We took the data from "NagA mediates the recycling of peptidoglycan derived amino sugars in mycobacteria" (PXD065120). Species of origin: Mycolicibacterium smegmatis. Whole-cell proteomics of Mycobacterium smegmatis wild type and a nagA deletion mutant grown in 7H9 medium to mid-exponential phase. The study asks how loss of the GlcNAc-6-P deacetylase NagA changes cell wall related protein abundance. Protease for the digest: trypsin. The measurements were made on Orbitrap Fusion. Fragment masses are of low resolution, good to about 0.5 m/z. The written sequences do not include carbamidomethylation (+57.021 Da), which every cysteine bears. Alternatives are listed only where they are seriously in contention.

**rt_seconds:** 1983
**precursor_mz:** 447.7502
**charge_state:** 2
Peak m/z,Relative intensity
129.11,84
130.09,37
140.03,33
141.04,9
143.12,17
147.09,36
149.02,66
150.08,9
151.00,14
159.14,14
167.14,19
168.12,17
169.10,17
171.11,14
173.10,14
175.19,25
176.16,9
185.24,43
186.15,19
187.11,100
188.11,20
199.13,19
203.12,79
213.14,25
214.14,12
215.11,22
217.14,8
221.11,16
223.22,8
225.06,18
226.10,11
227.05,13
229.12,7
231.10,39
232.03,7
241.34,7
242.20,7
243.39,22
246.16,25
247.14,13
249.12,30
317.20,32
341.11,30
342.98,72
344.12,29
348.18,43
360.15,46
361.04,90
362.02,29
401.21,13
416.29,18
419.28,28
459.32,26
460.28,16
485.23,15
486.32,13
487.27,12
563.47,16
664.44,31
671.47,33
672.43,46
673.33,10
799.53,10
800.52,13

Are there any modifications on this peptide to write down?
None to report.

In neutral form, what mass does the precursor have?
Multiplying (m/z − 1.00728) by 2 gives a neutral mass of 893.486 Da.

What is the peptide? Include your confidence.
#1 TETFVAVK: confident, 99%

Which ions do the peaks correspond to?
147.09  y1
246.16  y2
317.20  y3
416.29  y4
563.47  y5
664.44  y6
231.10  b2
129.11  y1-H2O
229.12  y2-NH3
213.14  b2-H2O
203.12  a2

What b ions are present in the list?
b2.

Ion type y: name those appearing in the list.
y1, y2, y3, y4, y5 and y6.

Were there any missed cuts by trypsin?
Missed cleavages: none.

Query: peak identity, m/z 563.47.
Identity of m/z 563.47: y5 - the last 5 residues (FVAVK), charge 1+.